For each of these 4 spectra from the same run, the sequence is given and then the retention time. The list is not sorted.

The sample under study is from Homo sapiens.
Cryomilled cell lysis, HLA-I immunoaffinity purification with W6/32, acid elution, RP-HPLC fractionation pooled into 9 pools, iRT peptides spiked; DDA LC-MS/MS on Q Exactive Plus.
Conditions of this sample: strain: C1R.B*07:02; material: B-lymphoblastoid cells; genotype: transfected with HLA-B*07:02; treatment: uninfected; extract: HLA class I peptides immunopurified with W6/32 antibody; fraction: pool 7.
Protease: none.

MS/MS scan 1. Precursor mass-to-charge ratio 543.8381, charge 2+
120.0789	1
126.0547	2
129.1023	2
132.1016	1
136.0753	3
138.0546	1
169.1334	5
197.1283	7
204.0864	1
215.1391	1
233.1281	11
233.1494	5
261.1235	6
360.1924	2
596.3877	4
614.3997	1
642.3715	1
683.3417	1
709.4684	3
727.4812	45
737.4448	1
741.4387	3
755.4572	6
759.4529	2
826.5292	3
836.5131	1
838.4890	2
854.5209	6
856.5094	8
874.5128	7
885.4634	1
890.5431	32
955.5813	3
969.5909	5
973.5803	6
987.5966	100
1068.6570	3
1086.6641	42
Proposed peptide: VPYPRKITL (secure)
Interpreted peaks: 132.1016 (y1 +L) | 233.1494 (y2 +T) | 727.4812 (y6) | 890.5431 (y7 +Y) | 987.5966 (y8 +P) | 197.1283 (b2 +VP) | 360.1924 (b3 +Y) | 741.4387 (b6 +PRK) | 854.5209 (b7 +I) | 215.1391 (y2-18) | 709.4684 (y6-18) | 969.5909 (y8-18) | 836.5131 (b7-18) | 169.1334 (a2) | 826.5292 (a7) | 1086.6641 (p) | 233.1281 (int PY-28) | 261.1235 (int PY) | 596.3877 (int PRKIT) | 642.3715 (int PYPRK) | 755.4572 (int PYPRKI) | 136.0753 (imm Y)
Recorded at 34.5 min

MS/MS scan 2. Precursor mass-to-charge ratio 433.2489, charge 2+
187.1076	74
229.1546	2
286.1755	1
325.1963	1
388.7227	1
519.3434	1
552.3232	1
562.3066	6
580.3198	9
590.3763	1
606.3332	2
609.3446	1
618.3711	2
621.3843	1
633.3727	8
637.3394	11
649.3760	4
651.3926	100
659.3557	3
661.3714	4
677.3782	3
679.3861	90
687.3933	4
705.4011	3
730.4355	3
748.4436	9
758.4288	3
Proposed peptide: APRAPSVPA (secure)
Interpreted peaks: 187.1076 (y2 +PA) | 286.1755 (y3 +V) | 325.1963 (b3 +APR) | 580.3198 (b6 +APS) | 679.3861 (b7 +V) | 388.7227 (b8^2+ +P) | 562.3066 (b6-18) | 661.3714 (b7-18) | 758.4288 (b8-18) | 552.3232 (a6) | 651.3926 (a7)
Recorded at 24.9 min

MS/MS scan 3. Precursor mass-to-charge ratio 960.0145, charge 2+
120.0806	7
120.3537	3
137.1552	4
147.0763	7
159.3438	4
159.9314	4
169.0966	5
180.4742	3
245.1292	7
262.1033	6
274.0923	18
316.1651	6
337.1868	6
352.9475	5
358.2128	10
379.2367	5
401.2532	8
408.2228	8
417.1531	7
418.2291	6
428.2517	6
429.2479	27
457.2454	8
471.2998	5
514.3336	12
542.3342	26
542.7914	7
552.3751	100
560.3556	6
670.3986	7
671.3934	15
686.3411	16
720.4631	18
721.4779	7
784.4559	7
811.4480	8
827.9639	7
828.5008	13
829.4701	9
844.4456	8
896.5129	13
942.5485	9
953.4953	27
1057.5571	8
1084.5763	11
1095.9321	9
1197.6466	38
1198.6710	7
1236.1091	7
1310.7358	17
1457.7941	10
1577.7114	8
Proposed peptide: RQATTIIADNIIFLSDQ (secure)
Interpreted peaks: 147.0763 (y1 +Q) | 262.1033 (y2 +D) | 457.2454 (b4) | 671.3934 (b6 +TI) | 784.4559 (b7 +I) | 428.2517 (b8^2+ +A) | 1084.5763 (b10 +DN) | 542.7914 (b10^2+) | 1197.6466 (b11 +I) | 1310.7358 (b12 +I) | 1457.7941 (b13 +F) | 829.4701 (b15^2+ +LS) | 953.4953 (b9-17) | 120.0806 (imm F)
Recorded at 69.2 min

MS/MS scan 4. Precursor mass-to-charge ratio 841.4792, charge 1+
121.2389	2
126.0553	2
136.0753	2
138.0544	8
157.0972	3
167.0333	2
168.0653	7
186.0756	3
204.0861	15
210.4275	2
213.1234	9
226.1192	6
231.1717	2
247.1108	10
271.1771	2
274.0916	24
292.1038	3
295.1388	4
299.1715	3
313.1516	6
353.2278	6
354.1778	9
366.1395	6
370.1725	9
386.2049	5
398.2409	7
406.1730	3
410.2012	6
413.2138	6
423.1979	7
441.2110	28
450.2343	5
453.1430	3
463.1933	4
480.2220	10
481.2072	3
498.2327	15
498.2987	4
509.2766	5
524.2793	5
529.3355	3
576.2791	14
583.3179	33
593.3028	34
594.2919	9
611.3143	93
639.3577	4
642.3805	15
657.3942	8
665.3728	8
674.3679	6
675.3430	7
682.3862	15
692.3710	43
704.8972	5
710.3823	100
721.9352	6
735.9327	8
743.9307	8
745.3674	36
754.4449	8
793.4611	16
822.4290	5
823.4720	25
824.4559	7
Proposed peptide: SPQGAGLVI (secure)
Interpreted peaks: 231.1717 (y2 +VI) | 529.3355 (y6) | 657.3942 (y7 +Q) | 754.4449 (y8 +P) | 313.1516 (b3 +SPQ) | 370.1725 (b4 +G) | 441.2110 (b5 +A) | 498.2327 (b6 +G) | 611.3143 (b7 +L) | 710.3823 (b8 +V) | 423.1979 (b5-18) | 480.2220 (b6-18) | 481.2072 (b6-17) | 593.3028 (b7-18) | 594.2919 (b7-17) | 692.3710 (b8-18) | 157.0972 (a2) | 413.2138 (a5) | 583.3179 (a7) | 682.3862 (a8) | 823.4720 (p-18) | 824.4559 (p-17) | 226.1192 (int PQ) | 299.1715 (int GAGL) | 354.1778 (int PQGA)
Recorded at 51.0 min